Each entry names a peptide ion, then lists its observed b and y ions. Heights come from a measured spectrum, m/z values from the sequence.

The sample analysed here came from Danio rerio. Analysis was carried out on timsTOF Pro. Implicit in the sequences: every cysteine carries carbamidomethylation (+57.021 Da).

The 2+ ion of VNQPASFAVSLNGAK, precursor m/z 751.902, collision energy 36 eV
214.119(36)(b2) 275.171(20)(y3) 342.177(42)(b3) 389.214(40)(y4) 439.230(38)(b4) 502.298(26)(y5) 510.267(25)(b5) 589.330(73)(y6)
597.299(44)(b6) 688.399(100)(y7) 744.367(39)(b7) 759.436(86)(y8) 906.504(24)(y9) 914.473(11)(b9) 993.536(62)(y10) 1064.573(25)(y11)
1161.626(80)(y12)

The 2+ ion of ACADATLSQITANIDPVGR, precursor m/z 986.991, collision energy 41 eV
543.289(100)(y5) 656.373(36)(y6) 703.308(57)(b7) 790.340(30)(b8) 942.500(23)(y9) 1031.483(36)(b10) 1055.584(61)(y10)

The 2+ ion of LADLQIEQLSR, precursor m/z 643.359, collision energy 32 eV
262.151(31)(y2) 300.155(100)(b3) 375.235(13)(y3) 413.239(12)(b4) 503.294(27)(y4) 541.298(15)(b5) 632.336(25)(y5) 654.382(18)(b6)
745.420(41)(y6) 783.425(5)(b7) 873.479(64)(y7) 986.563(7)(y8) 1101.590(19)(y9) 1172.627(5)(y10)

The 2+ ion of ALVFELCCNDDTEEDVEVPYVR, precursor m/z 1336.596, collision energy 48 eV
284.197(20)(b3) 431.265(23)(b4) 437.251(46)(y3) 534.303(100)(y4) 560.308(29)(b5) 633.372(55)(y5) 673.392(71)(b6) 762.414(48)(y6)
833.423(38)(b7) 861.483(52)(y7) 976.510(24)(y8) 993.453(25)(b8) 1105.552(9)(y9) 1107.496(10)(b9) 1222.523(9)(b10) 1234.595(7)(y10)
1337.550(15)(b11)

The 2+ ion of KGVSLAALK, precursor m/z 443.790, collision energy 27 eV
260.197(12)(y2) 285.192(32)(b3) 331.234(31)(y3) 372.224(24)(b4) 402.271(75)(y4) 485.308(57)(b5) 515.355(45)(y5) 556.345(42)(b6)
602.387(59)(y6) 627.382(53)(b7) 701.456(28)(y7) 740.466(25)(b8) 758.477(100)(y8)

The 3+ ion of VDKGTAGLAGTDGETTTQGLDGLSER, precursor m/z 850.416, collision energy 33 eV
304.162(57)(y2) 391.194(77)(y3) 400.219(11)(b4) 423.719(54)(y8++) 486.261(51)(b11++) 487.749(47)(y9++) 501.267(37)(b5) 504.278(12)(y4)
538.273(70)(y10++) 543.775(28)(b12++) 561.299(100)(y5) 572.286(43)(b13++) 572.304(45)(b6) 588.796(38)(y11++) 629.325(51)(b7) 636.807(57)(b14++)
639.320(51)(y12++) 676.326(22)(y6) 687.331(61)(b15++) 732.352(38)(y14++) 737.855(45)(b16++) 742.409(90)(b8) 788.378(18)(b17++) 789.410(54)(y7)
813.446(46)(b9) 846.432(42)(y8) 852.408(25)(b18++) 868.900(80)(y17++) 870.468(22)(b10) 880.919(46)(b19++) 904.419(24)(y18++) 937.461(37)(b20++)
971.516(45)(b11) 974.490(18)(y9) 994.974(31)(b21++) 1023.485(36)(b22++) 1075.538(9)(y10) 1080.027(57)(b23++) 1086.543(48)(b12) 1143.564(20)(b13)
1176.585(25)(y11) 1188.064(32)(b25++) 1272.607(45)(b14) 1277.633(19)(y12) 1474.702(9)(b16)

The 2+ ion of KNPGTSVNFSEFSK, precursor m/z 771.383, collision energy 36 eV
381.213(75)(y3) 397.219(48)(b4) 498.267(32)(b5) 585.299(49)(b6) 597.288(30)(y5) 684.367(43)(b7) 744.356(61)(y6) 798.410(14)(b8)
858.399(13)(y7) 957.468(52)(y8) 1044.500(16)(y9) 1145.547(26)(y10) 1161.553(14)(b11) 1299.622(100)(y12) 1308.622(13)(b12)